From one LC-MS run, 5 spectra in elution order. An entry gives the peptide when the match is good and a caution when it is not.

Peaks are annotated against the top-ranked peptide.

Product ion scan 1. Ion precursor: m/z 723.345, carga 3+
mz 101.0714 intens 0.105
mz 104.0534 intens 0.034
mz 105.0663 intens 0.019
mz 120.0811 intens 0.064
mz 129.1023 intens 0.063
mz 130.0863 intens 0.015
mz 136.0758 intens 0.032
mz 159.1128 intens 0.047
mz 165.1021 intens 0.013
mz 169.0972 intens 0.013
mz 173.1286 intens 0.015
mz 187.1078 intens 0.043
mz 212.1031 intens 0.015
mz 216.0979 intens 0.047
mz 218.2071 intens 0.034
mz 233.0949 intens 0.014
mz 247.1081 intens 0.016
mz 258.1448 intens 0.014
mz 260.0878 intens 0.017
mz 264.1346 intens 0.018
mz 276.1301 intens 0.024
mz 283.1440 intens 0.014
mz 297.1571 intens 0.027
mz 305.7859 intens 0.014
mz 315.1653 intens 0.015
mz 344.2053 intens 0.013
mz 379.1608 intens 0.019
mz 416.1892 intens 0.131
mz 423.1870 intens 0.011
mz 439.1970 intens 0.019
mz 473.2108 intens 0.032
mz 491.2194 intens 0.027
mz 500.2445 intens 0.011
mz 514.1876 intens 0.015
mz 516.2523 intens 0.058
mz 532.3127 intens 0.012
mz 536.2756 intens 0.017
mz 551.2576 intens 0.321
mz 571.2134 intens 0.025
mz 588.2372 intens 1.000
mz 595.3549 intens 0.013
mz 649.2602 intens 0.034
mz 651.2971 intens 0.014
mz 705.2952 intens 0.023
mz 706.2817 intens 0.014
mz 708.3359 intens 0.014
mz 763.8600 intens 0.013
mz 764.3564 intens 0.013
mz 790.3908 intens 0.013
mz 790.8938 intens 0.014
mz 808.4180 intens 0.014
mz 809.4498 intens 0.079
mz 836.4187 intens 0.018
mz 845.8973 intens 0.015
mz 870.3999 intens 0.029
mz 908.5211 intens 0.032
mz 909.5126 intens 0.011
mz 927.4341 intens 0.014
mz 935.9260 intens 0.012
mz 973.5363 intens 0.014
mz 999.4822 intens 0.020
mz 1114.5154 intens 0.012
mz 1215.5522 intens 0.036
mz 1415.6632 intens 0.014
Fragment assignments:
y3 +M[Oxidation]EK: 423.1870
y3 2+: 212.1031
y4 +L: 536.2756
y5 +D: 651.2971
y7 +GK: 836.4187
y8 +Y: 999.4822
y8 2+: 500.2445
y9 +D: 1114.5154
y10 +T: 1215.5522
y12 +TV: 1415.6632
y12 2+: 708.3359
y14 2+ +FQ: 845.8973
y15 2+ +Y: 927.4341
b2 +VS: 187.1078
b3 +Q: 315.1653
y1-H2O: 129.1023
y1-NH3: 130.0863
y2-H2O: 258.1448
y13-NH3 2+: 763.8600
b2-H2O: 169.0972
b3-H2O: 297.1571
a2: 159.1128
imm(Q): 101.0714
imm(M): 104.0534
imm(F): 120.0811
imm(Y): 136.0758
y13-NH3 2+ isotope: 764.3564
Ranked matches: {"VSQYFQTVTDYGKDLM[Oxidation]EK": 0.99}
Theoretical neutral mass: 2167.0143 Da | Source protein: Apolipoprotein A-II (APOA2, P02652)

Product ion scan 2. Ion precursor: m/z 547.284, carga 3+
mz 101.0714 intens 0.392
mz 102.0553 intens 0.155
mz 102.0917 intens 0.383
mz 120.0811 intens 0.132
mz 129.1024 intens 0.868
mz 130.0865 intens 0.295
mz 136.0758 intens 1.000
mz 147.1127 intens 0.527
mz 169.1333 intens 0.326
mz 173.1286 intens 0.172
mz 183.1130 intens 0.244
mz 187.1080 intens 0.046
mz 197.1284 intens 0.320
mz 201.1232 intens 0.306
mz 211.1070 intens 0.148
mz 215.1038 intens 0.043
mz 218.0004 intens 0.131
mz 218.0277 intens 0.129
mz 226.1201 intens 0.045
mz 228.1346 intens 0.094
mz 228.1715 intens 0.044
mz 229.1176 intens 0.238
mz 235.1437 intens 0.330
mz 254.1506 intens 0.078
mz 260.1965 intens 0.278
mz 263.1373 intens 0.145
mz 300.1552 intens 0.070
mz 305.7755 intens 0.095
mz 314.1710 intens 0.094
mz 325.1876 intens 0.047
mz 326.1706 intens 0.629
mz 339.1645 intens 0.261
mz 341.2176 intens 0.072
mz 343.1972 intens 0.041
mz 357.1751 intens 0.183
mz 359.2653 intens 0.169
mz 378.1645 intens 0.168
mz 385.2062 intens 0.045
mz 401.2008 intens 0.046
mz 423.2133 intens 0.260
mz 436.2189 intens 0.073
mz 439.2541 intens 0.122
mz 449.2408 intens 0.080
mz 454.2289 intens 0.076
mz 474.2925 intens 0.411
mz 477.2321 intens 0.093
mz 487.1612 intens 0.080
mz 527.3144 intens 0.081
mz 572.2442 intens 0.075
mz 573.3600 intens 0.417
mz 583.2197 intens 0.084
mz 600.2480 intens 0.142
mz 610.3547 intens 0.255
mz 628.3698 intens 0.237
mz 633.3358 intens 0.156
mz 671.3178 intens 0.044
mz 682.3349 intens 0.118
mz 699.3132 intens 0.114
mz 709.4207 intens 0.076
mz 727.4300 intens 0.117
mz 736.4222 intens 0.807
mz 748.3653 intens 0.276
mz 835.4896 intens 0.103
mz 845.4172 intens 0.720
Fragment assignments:
y1 +K: 147.1127
y3 +LV: 359.2653
y5 +C[Carbamidomethyl]N: 633.3358
y6 +N[Deamidated]: 748.3653
y7 +P: 845.4172
y7 2+: 423.2133
b2 +EV: 229.1176
b3 +Q: 357.1751
b4 +P: 454.2289
b6 +VE: 682.3349
y1-H2O: 129.1024
y1-NH3: 130.0865
y2-H2O: 228.1715
b2-H2O: 211.1070
b3-H2O: 339.1645
b4-H2O: 436.2189
a1: 102.0553
a2: 201.1232
int VQP: 325.1876
int PVE: 326.1706
int PVEL: 439.2541
int PN[Deamidated]C[Carbamidomethyl]N: 487.1612
int PN[Deamidated]C[Carbamidomethyl]NL: 600.2480
int PN[Deamidated]C[Carbamidomethyl]NLV: 699.3132
imm(Q): 101.0714
Ranked matches: {"EVQPVELPN[Deamidated]C[Carbamidomethyl]NLVK": 0.50, "EVQPVELPNC[Carbamidomethyl]N[Deamidated]LVK": 0.45}
Source protein: Serum paraoxonase/arylesterase 1 (PON1, P27169)

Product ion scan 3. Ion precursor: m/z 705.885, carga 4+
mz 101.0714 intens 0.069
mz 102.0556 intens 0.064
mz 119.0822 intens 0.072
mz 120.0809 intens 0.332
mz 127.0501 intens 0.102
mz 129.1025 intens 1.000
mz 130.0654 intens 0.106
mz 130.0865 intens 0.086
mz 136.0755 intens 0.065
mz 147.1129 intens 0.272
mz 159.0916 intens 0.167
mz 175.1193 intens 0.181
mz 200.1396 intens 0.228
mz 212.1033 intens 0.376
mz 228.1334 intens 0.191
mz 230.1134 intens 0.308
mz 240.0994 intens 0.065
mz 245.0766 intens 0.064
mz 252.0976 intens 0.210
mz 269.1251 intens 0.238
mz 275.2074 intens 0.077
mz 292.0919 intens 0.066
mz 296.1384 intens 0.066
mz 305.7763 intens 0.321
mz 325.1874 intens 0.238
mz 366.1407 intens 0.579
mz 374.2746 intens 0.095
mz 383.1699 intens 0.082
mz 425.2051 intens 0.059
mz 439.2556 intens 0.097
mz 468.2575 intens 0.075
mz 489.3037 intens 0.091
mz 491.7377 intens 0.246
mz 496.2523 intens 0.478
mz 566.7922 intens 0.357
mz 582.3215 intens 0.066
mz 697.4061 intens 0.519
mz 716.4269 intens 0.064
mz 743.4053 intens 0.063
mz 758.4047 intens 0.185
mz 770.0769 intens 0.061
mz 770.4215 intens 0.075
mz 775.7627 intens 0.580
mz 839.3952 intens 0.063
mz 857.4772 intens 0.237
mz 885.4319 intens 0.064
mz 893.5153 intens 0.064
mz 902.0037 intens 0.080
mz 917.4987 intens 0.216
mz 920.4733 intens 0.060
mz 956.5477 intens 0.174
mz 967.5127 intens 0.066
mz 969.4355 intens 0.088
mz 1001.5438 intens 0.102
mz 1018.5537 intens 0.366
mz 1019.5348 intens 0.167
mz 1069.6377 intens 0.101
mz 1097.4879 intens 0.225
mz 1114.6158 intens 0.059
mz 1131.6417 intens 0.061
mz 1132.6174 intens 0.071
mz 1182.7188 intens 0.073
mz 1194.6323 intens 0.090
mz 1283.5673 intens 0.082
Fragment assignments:
y1 +K: 147.1129
y2 +K: 275.2074
y3 +V: 374.2746
y4 +D: 489.3037
y6 +NI: 716.4269
y8 +SN: 917.4987
y9 +T: 1018.5537
y10 +L: 1131.6417
y18 2+: 1001.5438
y20 2+ +PE: 1114.6158
y20 3+: 743.4053
y21 3+ +P: 775.7627
b2 +[Carbamidomethyl]-NP: 269.1251
b3 +N: 383.1699
b4 +L: 496.2523
b9: 1019.5348
b16 2+: 902.0037
y1-H2O: 129.1025
y1-NH3: 130.0865
b2-NH3: 252.0976
b3-NH3: 366.1407
a4: 468.2575
int PNL: 325.1874
int PPET: 425.2051
imm(E): 102.0556
Ranked matches: {"[Carbamidomethyl]-NPNLPPETVDSLKNILTSNNIDVKK": 0.40}

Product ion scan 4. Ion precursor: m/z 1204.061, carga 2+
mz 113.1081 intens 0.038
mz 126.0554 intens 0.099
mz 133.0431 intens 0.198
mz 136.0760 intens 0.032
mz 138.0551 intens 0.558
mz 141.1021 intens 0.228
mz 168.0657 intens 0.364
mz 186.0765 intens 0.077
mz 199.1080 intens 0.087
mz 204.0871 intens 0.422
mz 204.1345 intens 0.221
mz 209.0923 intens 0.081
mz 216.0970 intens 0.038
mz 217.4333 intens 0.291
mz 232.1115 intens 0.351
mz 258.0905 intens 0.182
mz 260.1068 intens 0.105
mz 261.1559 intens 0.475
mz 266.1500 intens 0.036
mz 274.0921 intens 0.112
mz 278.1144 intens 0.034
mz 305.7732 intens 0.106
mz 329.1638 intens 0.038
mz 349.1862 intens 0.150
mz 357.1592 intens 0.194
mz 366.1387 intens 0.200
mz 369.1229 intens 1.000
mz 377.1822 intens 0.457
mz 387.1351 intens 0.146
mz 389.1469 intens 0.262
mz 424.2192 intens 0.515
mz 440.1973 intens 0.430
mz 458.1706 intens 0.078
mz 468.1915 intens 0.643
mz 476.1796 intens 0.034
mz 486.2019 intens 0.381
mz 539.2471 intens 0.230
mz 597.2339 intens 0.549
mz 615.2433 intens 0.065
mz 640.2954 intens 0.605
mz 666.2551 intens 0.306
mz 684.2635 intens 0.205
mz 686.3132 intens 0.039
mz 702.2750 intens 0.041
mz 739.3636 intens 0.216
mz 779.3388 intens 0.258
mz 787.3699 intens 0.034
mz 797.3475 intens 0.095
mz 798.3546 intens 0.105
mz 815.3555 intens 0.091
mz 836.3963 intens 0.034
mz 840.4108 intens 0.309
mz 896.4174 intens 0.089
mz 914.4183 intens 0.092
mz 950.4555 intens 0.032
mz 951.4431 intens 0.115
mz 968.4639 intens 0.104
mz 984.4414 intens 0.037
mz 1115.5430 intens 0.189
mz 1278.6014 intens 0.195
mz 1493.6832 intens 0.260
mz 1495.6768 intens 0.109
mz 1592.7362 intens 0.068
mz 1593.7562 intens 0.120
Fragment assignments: nothing assigned
Ranked matches: unknown

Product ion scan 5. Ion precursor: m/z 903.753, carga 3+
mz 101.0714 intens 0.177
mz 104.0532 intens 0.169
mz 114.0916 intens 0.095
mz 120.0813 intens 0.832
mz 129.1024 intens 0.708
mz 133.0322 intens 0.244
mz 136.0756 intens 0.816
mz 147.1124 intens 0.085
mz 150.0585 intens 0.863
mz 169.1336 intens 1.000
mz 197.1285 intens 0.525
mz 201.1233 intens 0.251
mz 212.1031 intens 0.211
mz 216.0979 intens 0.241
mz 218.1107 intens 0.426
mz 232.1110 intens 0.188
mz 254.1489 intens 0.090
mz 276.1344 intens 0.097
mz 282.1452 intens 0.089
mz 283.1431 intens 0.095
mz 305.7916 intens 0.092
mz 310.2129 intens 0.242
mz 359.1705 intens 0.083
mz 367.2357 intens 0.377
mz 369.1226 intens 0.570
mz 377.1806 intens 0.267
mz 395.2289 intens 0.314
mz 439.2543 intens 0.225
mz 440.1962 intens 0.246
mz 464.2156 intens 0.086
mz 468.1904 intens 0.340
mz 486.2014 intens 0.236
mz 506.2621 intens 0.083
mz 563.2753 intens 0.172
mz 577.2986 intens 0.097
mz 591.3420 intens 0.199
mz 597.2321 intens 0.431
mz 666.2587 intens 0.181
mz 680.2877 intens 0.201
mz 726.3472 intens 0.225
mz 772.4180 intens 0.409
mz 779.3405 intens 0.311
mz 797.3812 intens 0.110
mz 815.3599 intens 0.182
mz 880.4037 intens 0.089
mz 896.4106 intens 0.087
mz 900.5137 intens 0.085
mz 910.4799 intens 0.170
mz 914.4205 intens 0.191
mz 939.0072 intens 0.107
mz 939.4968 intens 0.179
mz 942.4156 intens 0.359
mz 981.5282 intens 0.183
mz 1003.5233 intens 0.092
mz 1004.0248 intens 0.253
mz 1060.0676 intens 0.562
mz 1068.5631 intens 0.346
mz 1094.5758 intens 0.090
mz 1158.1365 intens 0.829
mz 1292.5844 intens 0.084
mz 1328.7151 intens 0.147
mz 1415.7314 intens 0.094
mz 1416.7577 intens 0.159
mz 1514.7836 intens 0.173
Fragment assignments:
y1 +M: 150.0585
y4 +KDL: 506.2621
y5 +G: 563.2753
y5 2+: 282.1452
y6 +Y: 726.3472
y8 +TD: 942.4156
b4: 486.2014
b7 +ESL: 815.3599
b8 +V: 914.4205
b11 +SQY: 1292.5844
b3-H2O: 369.1226
b4-H2O: 468.1904
b5-H2O: 597.2321
b8-H2O: 896.4106
int FQT-H2O: 359.1705
int FQT: 377.1806
int DYGK: 464.2156
imm(Q): 101.0714
imm(M): 104.0532
imm(F): 120.0813
imm(Y): 136.0756
Ranked matches: {"EPC[Carbamidomethyl]VESLVSQYFQTVTDYGKDLM": 0.90}
Theoretical neutral mass: 2708.2350 Da | Source protein: Apolipoprotein A-II (APOA2, P02652)

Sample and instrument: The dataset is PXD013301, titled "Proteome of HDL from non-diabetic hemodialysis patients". Species sampled: Homo sapiens. The sample: material: HDL from plasma; clinical group: healthy control (potential kidney donor). For digestion, trypsin was used. Source instrument: Q Exactive.